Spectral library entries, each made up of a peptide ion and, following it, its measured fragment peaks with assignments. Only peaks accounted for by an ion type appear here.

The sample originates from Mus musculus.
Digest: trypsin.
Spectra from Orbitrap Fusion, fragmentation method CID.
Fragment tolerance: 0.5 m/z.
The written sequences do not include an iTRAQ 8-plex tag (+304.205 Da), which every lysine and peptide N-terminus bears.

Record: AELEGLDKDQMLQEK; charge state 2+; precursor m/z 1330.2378
580.4	18	y2
618.4	26	b3
747.5	29	b4
748.4	17	b4 M+1
821.6	23	y4
917.6	30	b6
918.6	17	b6 M+1
952.5	16	y5
1032.6	100	b7
1033.6	62	b7 M+1
1062.6	15	y6-H2O
1080.7	51	y6
1081.7	33	y6 M+1
1142.7	15	y14++
1195.5	27	y7
1196.6	20	y7 M+1
1321.3	15	parent-H2O++
1579.9	94	b9
1580.9	72	b9 M+1
1628.0	68	y8
1629.0	52	y8 M+1
1708.0	17	b10
1743.0	22	y9
1952.0	16	b12
Estimated probability: 0.99

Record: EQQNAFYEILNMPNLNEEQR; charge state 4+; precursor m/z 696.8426
432.3	11	y3
434.3	18	b1
500.3	100	y8++
561.3	17	y4
622.8	41	y10++
675.4	32	y5
676.4	10	y5 M+1
679.4	97	y11++
735.9	28	y12++
770.9	60	b10++
800.4	34	y13++
804.5	10	b4
828.0	23	b11++
875.5	45	b5
876.5	18	b5 M+1
881.9	54	y14++
893.5	53	b12++
955.5	41	y15++
991.0	10	y16++
999.5	85	y8
1000.5	30	y8 M+1
1022.6	33	b6
1023.5	20	b6 M+1
1314.7	9	b8
Estimated probability: 0.99

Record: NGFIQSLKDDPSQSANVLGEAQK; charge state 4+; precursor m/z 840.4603
451.4	100	y1
475.4	21	y6++
579.4	90	y2
580.5	21	y2 M+1
650.4	89	y3
651.5	21	y3 M+1
736.5	26	b4
749.0	24	b8++
779.5	39	y4
803.8	40	y17+++
817.1	17	y13++
864.0	57	b10++
864.5	68	b5
949.6	69	y6
950.6	32	y6 M+1
1099.1	29	b15++
1156.2	17	b16++
1205.6	85	b17++
1262.1	36	b18++
Estimated probability: 0.99

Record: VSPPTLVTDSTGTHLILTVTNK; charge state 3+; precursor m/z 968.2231
404.4	51	b1
491.4	25	b2
666.5	65	y3
751.1	36	y11++
765.6	43	y4
845.1	25	y13++
849.5	59	b14++ or y5-NH3
866.6	81	y5
867.6	30	y5 M+1
906.0	100	b15++
979.6	90	y6
998.5	33	b7
1019.1	77	b17++
1069.7	27	b18++
1092.8	74	y7
1093.8	41	y7 M+1
1205.8	33	y8
1206.8	67	y20++
1214.7	36	b9
1250.3	66	y21++
1342.8	37	y9
Estimated probability: 0.99

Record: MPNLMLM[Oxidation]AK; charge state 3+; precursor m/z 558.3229
335.3	32	y3++
380.9	21	b4++
391.9	40	y4++
436.4	47	b1
446.3	46	b5++
451.4	100	y1
452.4	18	y1 M+1
457.4	33	y5++
502.8	54	b6++
522.4	83	y2
523.3	25	y2 M+1
576.3	73	b7++
611.9	46	b8++
619.4	28	a3 or y8++
647.4	13	b3
669.4	70	y3
670.4	25	y3 M+1
760.5	38	b4
782.5	33	y4
891.5	54	b5
892.5	23	b5 M+1
1004.6	17	b6
Estimated probability: 0.99